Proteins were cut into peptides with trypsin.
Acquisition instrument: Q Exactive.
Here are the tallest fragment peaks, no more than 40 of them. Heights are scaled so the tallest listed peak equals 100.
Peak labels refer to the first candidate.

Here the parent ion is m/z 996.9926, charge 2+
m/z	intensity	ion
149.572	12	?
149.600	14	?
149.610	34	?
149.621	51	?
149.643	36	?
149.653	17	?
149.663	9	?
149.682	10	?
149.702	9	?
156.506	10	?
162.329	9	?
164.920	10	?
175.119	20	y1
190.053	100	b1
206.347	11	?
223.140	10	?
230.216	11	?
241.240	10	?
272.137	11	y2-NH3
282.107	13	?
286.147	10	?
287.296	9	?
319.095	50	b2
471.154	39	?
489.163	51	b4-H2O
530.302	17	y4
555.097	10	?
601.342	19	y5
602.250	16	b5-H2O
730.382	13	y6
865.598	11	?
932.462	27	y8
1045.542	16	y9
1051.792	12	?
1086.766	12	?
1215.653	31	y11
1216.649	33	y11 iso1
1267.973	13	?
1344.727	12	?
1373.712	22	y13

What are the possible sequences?
(+42.01)-M(+15.99)ESTLSAGIIMAEALQNR
Assignment confidence: 99%

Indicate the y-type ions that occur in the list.
y1, y4, y5, y6, y8, y9, y11 and y13.

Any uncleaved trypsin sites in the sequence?
Missed cleavages: none.

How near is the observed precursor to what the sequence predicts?
Taking 996.9901 as the calculated m/z, the error equals +2.5 ppm.

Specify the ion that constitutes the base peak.
The m/z 190.053 peak is b1, meaning the first residue (M), charge 1+.